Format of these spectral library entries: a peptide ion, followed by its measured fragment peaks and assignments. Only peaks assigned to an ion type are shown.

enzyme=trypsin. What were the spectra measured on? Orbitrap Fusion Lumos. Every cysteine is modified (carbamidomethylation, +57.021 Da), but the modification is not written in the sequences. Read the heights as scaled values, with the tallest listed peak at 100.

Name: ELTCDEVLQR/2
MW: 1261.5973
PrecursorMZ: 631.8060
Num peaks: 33
102.055 5 a(1)+
133.043 11 imm. C(cam)
175.119 21 y(1)+
215.139 72 a(2)+
225.123 11 b(2)-H2O+
234.091 5 int. TC-CO
242.149 3 int. LQ
243.133 22 b(2)+
262.085 12 int. TC
276.064 7 int. CD
286.150 6 y(2)-NH3+
303.177 24 y(2)+
326.170 19 b(3)-H2O+
344.181 4 b(3)+
377.112 10 int. TCD
399.235 6 y(3)-NH3+
405.106 10 int. CDE
416.261 47 y(3)+
451.212 3 y(7)-H2O++
504.177 3 int. CDEV
506.155 4 int. TCDE
515.329 33 y(4)+
601.229 6 b(5)-H2O+
626.356 8 y(5)-H2O+
644.371 47 y(5)+
741.385 2 y(6)-H2O+
759.398 93 y(6)+
901.416 3 y(7)-H2O+
902.407 5 y(7)-NH3+
919.427 91 y(7)+
1002.461 7 y(8)-H2O+
1003.450 3 y(8)-NH3+
1020.475 100 y(8)+
Posterior probability: 99%